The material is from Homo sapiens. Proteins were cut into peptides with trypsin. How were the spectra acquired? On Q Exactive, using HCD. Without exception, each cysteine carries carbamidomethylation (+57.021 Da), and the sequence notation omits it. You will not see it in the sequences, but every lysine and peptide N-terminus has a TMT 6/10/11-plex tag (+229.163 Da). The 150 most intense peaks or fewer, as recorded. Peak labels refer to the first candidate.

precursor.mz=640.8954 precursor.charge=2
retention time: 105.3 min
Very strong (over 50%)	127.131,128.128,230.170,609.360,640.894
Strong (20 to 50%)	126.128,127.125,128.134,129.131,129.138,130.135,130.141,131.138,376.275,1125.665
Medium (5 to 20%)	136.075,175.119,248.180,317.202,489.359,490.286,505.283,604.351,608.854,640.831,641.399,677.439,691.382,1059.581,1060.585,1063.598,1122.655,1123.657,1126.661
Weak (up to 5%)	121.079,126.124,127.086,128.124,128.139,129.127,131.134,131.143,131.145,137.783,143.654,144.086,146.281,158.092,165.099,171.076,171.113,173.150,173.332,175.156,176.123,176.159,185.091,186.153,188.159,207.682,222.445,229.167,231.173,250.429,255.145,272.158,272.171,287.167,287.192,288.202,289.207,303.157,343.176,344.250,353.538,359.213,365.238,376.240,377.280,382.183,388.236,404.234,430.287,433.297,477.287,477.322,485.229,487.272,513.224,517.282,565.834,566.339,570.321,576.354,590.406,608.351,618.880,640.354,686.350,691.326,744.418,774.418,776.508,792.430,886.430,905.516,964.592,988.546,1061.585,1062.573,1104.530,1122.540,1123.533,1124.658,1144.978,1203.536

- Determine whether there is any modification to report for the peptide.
  The answer is no.

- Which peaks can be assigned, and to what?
  y1 +K (376.28) | y2 +L (489.36) | y3 +T (590.41) | y4 +S (677.44) | y5 +V (776.51) | y7 +ST (964.59) | b1 +S (317.20) | b2 +S (404.23) | b3 +T (505.28) | b4 +V (604.35) | b5 +S (691.38) | b6 +T (792.43) | b7 +L (905.52) | b3-H2O (487.27) | b6-H2O (774.42) | a1 (289.21) | a2 (376.24) | a3 (477.29) | a4 (576.35) | precursor^2 (640.89) | cleaved tag (230.17) | reporter (126.12) | reporter (126.13) | reporter (127.13) | reporter (127.13) | reporter (128.12) | reporter (128.13) | reporter (128.13) | reporter (128.14) | reporter (129.13) | reporter (129.13) | reporter (129.14) | reporter (130.14) | reporter (130.14) | reporter (131.13) | reporter (131.14) | reporter (131.14) | reporter (131.15) | cleaved tag+i (231.17) | y1+i (377.28) | precursor^2+i (641.40)

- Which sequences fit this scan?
  SSTVSTLK
Probability: 99%
Alternatives: -